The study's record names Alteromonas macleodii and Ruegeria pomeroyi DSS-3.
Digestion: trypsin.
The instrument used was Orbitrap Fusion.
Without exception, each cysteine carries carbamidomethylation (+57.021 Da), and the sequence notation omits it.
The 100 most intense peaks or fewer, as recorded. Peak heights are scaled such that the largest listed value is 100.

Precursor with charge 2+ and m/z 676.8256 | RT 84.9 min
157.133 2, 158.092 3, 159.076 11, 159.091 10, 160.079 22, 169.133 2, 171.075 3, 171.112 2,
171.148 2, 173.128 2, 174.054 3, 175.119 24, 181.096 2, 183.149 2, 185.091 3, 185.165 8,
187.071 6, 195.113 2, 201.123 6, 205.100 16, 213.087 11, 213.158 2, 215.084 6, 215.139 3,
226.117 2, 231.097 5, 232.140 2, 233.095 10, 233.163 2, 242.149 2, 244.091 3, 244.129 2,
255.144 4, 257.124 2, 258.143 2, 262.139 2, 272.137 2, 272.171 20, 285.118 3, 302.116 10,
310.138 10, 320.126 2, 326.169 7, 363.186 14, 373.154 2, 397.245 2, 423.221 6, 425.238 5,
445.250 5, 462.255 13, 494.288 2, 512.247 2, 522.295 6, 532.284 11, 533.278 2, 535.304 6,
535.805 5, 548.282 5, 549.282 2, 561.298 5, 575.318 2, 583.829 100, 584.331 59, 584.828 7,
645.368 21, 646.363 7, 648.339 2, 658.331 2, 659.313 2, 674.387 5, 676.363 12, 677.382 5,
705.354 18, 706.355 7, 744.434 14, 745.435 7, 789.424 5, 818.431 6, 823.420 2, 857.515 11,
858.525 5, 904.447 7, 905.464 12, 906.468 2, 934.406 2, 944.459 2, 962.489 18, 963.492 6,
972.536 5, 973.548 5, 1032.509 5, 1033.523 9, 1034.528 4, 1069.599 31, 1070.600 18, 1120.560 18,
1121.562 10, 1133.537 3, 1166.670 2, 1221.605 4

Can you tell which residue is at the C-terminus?
K (lysine).

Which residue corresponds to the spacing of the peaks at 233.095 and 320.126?
The difference is 87.031, which corresponds to serine (S), residue mass 87.032.

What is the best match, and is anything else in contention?
1. MTSAGSLGWVTDK (confidence 0.99)

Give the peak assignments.
262.139,y2
363.186,y3
462.255,y4
648.339,y5
705.354,y6
818.431,y7
905.464,y8
962.489,y9
1033.523,y10
1120.560,y11
1221.605,y12
233.095,b2
320.126,b3
244.129,y2-H2O
215.084,b2-H2O
302.116,b3-H2O
373.154,b4-H2O
205.100,a2
258.143,internal GSL
159.091,imm. W
706.355,y6 iso1
906.468,y8 iso1
963.492,y9 iso1
1034.528,y10 iso1
1121.562,y11 iso1
Likely also present: DAPPDLVLSGVNR (2+, m/z 676.86): y1 175.119, b2 187.071, y4 445.250, y5 532.284, y6 645.368, y7 744.434, y8 857.515, y10 1069.599